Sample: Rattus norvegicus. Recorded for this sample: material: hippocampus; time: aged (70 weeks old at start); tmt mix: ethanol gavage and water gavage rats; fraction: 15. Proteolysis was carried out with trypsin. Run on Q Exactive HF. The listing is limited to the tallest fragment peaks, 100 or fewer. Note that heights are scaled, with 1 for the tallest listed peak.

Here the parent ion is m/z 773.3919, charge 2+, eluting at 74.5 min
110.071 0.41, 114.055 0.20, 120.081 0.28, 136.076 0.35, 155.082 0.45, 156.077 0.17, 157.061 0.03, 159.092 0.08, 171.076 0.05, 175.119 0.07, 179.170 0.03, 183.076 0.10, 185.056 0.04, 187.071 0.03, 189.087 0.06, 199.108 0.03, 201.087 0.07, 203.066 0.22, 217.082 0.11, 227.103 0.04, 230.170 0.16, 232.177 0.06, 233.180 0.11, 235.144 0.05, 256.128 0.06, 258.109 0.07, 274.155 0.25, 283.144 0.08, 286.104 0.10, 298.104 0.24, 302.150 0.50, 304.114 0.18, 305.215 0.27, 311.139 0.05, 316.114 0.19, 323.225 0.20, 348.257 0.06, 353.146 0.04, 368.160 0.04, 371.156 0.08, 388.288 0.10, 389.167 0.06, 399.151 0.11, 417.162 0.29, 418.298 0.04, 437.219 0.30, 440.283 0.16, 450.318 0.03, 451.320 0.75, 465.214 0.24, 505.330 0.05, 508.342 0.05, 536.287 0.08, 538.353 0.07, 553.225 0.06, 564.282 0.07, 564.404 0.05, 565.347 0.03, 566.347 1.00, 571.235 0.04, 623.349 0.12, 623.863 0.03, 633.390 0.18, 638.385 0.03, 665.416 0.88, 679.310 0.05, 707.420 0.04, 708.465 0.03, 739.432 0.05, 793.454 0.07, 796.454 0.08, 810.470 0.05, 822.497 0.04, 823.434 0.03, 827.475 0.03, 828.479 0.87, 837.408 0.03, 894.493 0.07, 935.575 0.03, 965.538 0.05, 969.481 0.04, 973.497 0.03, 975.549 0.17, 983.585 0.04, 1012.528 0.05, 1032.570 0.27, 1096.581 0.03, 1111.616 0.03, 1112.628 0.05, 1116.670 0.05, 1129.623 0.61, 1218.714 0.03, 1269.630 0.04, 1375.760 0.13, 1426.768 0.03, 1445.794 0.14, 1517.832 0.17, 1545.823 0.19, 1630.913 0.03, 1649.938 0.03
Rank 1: [+42.0106]-ASDTPGFYVDK[+304.2071] (confidence 0.99)
Modifications: acetylation on the N-terminus and a TMTpro tag on K11
Chemical formula: C64[13C]7H105N13[15N]2O23
Calculated monoisotopic mass: 1544.7683 Da
Bonds covered: 10 of 10
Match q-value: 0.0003
Organism: Rattus norvegicus
Order taken from the database: none
Matched peaks: {"566.347": "y2", "665.416": "y3", "828.479": "y4", "451.320": "y1", "1129.623": "y7", "302.150": "int(PGF)", "155.082": "int(PG)", "136.076": "immonium Y", "417.162": "b4", "120.081": "immonium F", "1032.570": "y6", "305.215": "whole tag", "298.104": "b3-H2O", "465.214": "int(PGFY)", "203.066": "int(SD)", "114.055": "b1", "316.114": "b3", "304.114": "int(SDT)", "975.549": "y5", "217.082": "int(DT)", "399.151": "b4-H2O", "286.104": "int(SDT-H2O)", "183.076": "b2-H2O", "283.144": "int(FY-CO)", "371.156": "int(DTPG)", "201.087": "b2", "564.282": "int(PGFYV)", "256.128": "int(TPG)", "553.225": "b6-H2O", "389.167": "a4", "189.087": "int(DT-CO)", "679.310": "int(PGFYVD)", "311.139": "int(FY)", "810.470": "y4-H2O", "368.160": "int(GFY)", "571.235": "b6", "185.056": "int(SD-H2O)", "199.108": "int(TP)", "1111.616": "y7-H2O"}